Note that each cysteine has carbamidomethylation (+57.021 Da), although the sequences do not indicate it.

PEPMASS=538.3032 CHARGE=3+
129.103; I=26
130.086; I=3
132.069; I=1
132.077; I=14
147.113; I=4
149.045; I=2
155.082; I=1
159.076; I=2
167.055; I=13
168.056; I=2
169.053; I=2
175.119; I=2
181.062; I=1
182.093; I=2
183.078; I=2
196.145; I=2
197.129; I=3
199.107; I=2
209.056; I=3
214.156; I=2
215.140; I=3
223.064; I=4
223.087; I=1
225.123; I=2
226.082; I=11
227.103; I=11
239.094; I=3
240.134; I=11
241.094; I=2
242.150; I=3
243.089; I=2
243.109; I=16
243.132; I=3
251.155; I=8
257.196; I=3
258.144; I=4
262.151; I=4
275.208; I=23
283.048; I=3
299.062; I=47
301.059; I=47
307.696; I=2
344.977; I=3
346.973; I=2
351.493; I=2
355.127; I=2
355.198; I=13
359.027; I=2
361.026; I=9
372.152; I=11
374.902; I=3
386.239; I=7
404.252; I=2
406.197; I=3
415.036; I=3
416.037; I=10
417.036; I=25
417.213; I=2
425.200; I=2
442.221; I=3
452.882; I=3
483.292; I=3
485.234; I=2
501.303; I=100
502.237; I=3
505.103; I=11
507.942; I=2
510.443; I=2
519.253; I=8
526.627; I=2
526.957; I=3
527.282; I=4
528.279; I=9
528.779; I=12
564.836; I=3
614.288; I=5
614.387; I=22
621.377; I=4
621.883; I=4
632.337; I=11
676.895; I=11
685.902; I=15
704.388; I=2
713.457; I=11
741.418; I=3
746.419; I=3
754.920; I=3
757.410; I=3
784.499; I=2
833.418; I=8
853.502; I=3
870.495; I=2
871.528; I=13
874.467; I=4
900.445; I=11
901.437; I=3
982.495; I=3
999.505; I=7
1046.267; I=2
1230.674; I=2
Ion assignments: y1 +K 147.11, y2 +K 275.21, y3 +E 404.25, y4 +P 501.30, y4(2+) 251.16, y5 +I 614.39, y5(2+) 307.70, y6 +V 713.46, y7 +A 784.50, y8 +S 871.53, b7 900.45, b8 +V 999.51, y1-18 129.10, y1-17 130.09, y2-18 257.20, y3-18 386.24, y4-18 483.29, y4-18(2+) 242.15, b6-18(2+) 406.20, int SAV-18 240.13, int SAV 258.14, int PEK 355.20
First choice: (ac)-HRDYKSAVIPEKK, fairly high
Modified residues: acetylation on the N-terminus | Mass error: +9.0 ppm | Share of listed intensity explained: 38% | Backbone bonds with an ion: 8 of 12 | Organism: Homo sapiens | Measured neutral mass: 1611.888 Da | Stretches of unproven order: H1-K5

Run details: In terms of species, the sample is from Homo sapiens. Proteolysis: trypsin. Fragmented by HCD.